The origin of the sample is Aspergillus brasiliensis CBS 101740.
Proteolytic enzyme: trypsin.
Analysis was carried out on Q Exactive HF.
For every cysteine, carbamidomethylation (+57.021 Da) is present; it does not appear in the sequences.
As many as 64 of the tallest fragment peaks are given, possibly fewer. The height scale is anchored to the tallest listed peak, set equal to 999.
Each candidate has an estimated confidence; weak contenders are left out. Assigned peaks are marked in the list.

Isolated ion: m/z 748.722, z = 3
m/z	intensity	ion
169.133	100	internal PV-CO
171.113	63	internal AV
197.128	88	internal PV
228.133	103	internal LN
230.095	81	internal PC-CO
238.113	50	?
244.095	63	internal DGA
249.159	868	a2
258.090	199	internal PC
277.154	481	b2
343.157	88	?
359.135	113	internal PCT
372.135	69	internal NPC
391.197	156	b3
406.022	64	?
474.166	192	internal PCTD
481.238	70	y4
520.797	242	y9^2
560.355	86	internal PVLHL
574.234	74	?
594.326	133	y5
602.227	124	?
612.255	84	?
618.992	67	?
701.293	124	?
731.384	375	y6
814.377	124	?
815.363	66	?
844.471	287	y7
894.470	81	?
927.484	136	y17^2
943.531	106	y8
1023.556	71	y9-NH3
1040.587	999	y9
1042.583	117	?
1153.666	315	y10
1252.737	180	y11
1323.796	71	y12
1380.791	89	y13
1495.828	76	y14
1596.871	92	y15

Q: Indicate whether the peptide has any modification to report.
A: Negative.

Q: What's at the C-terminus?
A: That is lysine (K).

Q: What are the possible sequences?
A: YLNPCTDGAVLPVLHLNGYK, 0.99

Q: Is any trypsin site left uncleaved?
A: No, none.